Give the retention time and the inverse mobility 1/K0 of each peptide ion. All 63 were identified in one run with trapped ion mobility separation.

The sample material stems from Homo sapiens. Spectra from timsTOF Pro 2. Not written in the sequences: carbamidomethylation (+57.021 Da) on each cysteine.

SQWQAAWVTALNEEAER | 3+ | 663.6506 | 39.5 min | 0.933
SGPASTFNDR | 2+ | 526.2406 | 9.9 min | 0.843
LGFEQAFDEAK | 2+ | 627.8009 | 29.8 min | 0.951
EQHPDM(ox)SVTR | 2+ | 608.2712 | 8.6 min | 0.891
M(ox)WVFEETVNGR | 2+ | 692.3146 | 30.3 min | 0.975
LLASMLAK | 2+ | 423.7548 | 24.2 min | 0.782
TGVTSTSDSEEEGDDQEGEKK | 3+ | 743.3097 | 6.3 min | 0.947
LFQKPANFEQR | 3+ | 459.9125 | 15.9 min | 0.800
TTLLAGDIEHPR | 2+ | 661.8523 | 20.0 min | 1.008
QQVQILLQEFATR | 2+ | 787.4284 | 39.9 min | 1.065
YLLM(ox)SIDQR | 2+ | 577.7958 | 30.5 min | 0.915
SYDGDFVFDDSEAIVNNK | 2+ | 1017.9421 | 34.4 min | 1.190
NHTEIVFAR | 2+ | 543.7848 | 15.4 min | 0.900
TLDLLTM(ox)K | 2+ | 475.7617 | 32.0 min | 0.820
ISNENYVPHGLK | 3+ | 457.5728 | 15.7 min | 0.768
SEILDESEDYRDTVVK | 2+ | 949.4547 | 22.5 min | 1.171
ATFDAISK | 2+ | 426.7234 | 14.2 min | 0.767
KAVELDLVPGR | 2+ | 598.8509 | 23.6 min | 0.928
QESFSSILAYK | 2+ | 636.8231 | 32.4 min | 0.933
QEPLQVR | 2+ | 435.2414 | 11.4 min | 0.814
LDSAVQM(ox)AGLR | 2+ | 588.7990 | 23.3 min | 0.892
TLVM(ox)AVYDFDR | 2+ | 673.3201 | 35.9 min | 0.971
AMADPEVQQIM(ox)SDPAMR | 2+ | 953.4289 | 32.8 min | 1.163
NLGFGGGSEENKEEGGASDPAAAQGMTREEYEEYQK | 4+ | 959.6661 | 22.6 min | 1.177
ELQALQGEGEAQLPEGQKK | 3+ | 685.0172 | 19.5 min | 0.951
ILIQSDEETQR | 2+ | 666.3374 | 14.1 min | 0.959
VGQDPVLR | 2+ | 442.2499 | 11.8 min | 0.791
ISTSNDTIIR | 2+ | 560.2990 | 14.6 min | 0.877
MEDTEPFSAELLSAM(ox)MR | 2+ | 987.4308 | 38.0 min | 1.178
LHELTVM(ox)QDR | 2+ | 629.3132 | 16.5 min | 0.920
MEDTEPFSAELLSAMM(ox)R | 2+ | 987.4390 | 41.8 min | 1.185
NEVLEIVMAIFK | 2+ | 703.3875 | 42.5 min | 1.051
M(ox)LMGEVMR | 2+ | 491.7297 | 18.7 min | 0.843
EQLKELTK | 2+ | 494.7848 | 9.2 min | 0.827
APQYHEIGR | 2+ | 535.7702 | 8.8 min | 0.848
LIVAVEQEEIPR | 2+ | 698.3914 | 28.6 min | 0.987
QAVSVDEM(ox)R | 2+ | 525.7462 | 13.1 min | 0.840
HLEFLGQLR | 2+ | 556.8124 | 28.2 min | 0.897
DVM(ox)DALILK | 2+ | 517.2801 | 36.2 min | 0.868
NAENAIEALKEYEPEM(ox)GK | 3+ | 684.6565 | 34.1 min | 0.961
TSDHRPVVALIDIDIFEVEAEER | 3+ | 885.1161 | 42.2 min | 1.019
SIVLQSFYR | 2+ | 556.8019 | 31.4 min | 0.879
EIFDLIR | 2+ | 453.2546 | 34.7 min | 0.810
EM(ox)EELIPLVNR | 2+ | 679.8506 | 34.9 min | 0.973
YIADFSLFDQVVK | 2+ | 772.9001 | 41.8 min | 1.055
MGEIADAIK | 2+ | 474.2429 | 18.9 min | 0.804
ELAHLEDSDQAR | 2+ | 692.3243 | 10.8 min | 0.975
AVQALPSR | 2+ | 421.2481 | 10.4 min | 0.767
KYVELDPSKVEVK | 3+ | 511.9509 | 18.7 min | 0.847
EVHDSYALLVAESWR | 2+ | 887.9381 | 36.4 min | 1.122
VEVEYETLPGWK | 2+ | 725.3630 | 32.2 min | 1.026
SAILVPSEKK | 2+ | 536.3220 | 12.1 min | 0.903
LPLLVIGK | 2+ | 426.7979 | 34.2 min | 0.790
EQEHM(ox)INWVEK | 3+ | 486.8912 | 21.6 min | 0.774
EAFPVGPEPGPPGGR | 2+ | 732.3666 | 23.7 min | 0.991
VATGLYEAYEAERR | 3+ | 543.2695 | 22.6 min | 0.844
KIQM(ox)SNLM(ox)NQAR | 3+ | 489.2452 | 13.0 min | 0.781
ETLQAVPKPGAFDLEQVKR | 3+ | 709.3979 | 27.9 min | 1.019
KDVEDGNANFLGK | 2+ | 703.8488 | 14.8 min | 0.984
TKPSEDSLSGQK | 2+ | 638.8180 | 6.2 min | 0.931
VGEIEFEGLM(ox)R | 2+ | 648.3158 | 29.1 min | 0.944
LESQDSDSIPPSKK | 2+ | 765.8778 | 7.3 min | 1.022
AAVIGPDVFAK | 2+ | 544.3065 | 29.0 min | 0.876